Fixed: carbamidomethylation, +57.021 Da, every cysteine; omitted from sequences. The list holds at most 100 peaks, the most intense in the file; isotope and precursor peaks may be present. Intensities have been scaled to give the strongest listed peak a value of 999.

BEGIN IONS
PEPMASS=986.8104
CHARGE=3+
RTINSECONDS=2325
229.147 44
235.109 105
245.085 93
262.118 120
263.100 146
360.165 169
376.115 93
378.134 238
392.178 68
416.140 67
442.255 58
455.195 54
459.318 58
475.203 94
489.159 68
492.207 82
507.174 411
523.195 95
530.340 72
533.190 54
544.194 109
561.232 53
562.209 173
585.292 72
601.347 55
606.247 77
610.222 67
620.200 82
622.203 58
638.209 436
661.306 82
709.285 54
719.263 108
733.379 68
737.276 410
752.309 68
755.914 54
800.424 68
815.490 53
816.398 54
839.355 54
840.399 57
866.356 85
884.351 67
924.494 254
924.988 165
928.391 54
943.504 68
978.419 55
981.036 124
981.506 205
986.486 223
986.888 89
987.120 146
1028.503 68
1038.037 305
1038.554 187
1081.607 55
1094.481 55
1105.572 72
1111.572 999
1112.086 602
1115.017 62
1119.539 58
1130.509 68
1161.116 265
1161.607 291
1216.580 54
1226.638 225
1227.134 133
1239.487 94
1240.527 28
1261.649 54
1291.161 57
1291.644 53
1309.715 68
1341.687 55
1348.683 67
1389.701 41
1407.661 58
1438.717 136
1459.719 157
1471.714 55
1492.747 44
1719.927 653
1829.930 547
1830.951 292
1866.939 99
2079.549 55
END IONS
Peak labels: {"530.340": "y5", "601.347": "y6 +A", "815.490": "y8 +TL", "1438.717": "y13", "1719.927": "y16 +PLA", "924.494": "y17++ +Q", "981.036": "y18++ +I", "1038.037": "y19++ +N", "1111.572": "y20++ +F", "1161.116": "y21++ +V", "1226.638": "y22++ +M", "1291.161": "y23++ +E", "1348.683": "y24++ +D", "263.100": "b2 +DF", "378.134": "b3 +D", "507.174": "b4 +E", "638.209": "b5 +M", "737.276": "b6 +V", "884.351": "b7 +F", "1239.487": "b10 +NIQ", "442.255": "y4-NH3", "1492.747": "y14-NH3", "1829.930": "y17-H2O", "245.085": "b2-H2O", "489.159": "b4-H2O", "620.200": "b5-H2O", "719.263": "b6-H2O", "866.356": "b7-H2O", "1094.481": "b9-NH3", "1291.644": "b23-NH3++", "235.109": "a2", "610.222": "a5", "709.285": "a6", "262.118": "internal FN", "360.165": "internal EMV", "376.115": "internal DEM", "924.988": "y17++ isotope", "1038.554": "y19++ isotope", "1112.086": "y20++ isotope", "1161.607": "y21++ isotope", "1227.134": "y22++ isotope", "1830.951": "y17-H2O isotope"}
Likeliest peptide: DFDEMVFNIQPLADENHQTLAAVVNK
Certainty: very strong, 99%
Modifications: none; Precursor error: -4.6 ppm; Precursor neutral mass: 2957.409 Da; Stretches of unproven order: D1-F2, P11-A13, D14-Q18, T19-L20, A22-K26

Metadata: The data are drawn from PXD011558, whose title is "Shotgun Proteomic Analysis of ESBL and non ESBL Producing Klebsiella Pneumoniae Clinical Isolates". The sample is from Klebsiella pneumoniae subsp. pneumoniae KP5-1. Proteins were digested with trypsin. Instrument of acquisition: TripleTOF 5600.